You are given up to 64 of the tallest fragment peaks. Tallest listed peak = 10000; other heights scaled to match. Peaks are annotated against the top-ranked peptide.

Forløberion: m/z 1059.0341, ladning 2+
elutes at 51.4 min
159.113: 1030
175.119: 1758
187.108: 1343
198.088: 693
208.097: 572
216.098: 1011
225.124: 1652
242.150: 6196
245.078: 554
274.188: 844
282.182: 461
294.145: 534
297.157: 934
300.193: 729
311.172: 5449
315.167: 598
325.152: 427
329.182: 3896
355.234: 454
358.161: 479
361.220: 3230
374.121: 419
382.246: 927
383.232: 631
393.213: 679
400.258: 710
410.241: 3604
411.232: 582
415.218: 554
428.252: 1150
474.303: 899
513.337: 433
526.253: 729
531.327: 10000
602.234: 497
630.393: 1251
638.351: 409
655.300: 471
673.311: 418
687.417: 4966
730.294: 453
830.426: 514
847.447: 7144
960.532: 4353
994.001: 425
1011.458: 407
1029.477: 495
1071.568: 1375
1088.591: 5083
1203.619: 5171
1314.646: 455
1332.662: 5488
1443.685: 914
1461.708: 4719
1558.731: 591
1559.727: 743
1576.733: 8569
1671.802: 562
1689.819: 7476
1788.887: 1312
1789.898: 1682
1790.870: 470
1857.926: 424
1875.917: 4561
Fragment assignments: {"y1": 175.12, "y2": 274.19, "y3": 361.22, "y4": 474.30, "y5": 531.33, "y6": 630.39, "y7": 687.42, "y8": 847.45, "y9": 960.53, "y10": 1088.59, "y11": 1203.62, "y12": 1332.66, "y13": 1461.71, "y14": 1576.73, "y15": 1689.82, "y16": 1788.89, "y17": 1875.92, "b2": 242.15, "b3": 329.18, "b4": 428.25, "b9": 1029.48, "y8-NH3": 830.43, "y10-NH3": 1071.57, "y12-H2O": 1314.65, "y13-H2O": 1443.69, "y14-H2O": 1558.73, "y15-H2O": 1671.80, "b2-NH3": 225.12, "b3-H2O": 311.17, "b4-H2O": 410.24, "b6-H2O": 638.35, "b9-H2O": 1011.46, "a4": 400.26, "SV-CO internal": 159.11, "SV internal": 187.11, "QS-H2O internal": 198.09, "QS internal": 216.10, "DE internal": 245.08, "SVL-H2O internal": 282.18, "QSV-H2O internal": 297.16, "SVL internal": 300.19, "QSV internal": 315.17, "LDE internal": 358.16, "DEE internal": 374.12, "SVLD internal": 415.22, "y14-H2O M+1": 1559.73, "y16 M+1": 1789.90}
Putative peptide: LQSVLDEEDQLC(cam)GVGLSVR
Assignment confidence: 0.99
Next best: nothing close
Calculated mass: 2116.0470 Da
Error: +3.1 ppm
Intensity explained: 93%
Backbone bonds with an ion: 17 of 18
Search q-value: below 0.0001
Protein: Eukaryotic translation initiation factor 4E type 3 (FUG_LOCUS122233, A0A2H3HRQ1)
Order not fixed by the main ion series: L1-Q2

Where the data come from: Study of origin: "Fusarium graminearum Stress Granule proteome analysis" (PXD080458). In terms of species, the sample is from Fusarium graminearum. Conditions of this sample: extract: stress granule-enriched fraction. The protease here was trypsin. MS/MS acquired on Q Exactive.